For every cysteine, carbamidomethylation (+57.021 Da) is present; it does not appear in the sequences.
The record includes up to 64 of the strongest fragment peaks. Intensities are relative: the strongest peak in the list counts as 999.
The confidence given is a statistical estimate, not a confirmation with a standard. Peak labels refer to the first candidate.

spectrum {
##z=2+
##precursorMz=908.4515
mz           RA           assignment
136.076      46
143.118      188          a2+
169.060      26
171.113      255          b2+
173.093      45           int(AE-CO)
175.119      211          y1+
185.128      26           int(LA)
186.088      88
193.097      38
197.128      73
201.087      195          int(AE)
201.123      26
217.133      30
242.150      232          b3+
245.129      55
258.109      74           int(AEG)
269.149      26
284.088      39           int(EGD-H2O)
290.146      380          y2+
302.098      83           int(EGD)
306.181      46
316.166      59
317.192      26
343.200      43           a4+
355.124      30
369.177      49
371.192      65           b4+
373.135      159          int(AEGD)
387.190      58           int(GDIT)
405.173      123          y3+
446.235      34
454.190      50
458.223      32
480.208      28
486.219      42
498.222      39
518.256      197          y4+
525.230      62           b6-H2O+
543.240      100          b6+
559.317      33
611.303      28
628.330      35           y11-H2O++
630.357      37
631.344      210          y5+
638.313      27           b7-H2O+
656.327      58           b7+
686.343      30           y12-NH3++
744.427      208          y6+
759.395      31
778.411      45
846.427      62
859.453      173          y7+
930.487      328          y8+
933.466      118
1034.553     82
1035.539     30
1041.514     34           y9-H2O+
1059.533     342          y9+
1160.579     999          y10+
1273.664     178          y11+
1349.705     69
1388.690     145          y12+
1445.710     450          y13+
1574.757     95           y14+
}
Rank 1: GLAEGDITEADIILDDR [very high, 99%]
Mods: none
Formula: C76H126N20O31
Monoisotopic mass: 1814.8898 Da
Bond coverage: 15 of 16
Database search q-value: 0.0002
Neutral mass: 1814.888 Da
Order not shown by the fragments: G1-L2

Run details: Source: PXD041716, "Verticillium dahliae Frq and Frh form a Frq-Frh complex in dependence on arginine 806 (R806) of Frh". The sample analysed here came from Verticillium dahliae JR2. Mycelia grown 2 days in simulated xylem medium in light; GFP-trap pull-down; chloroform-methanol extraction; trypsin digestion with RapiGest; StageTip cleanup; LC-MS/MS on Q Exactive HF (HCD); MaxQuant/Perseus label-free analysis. Sample details: strain: JR2; material: mycelium; medium: simulated xylem medium; time: 2 days; extract: GFP pull-down eluate. Proteins were subjected to digestion with trypsin. What were the spectra measured on? Q Exactive HF. The software merged each recognised isotope cluster into one peak at charge 1.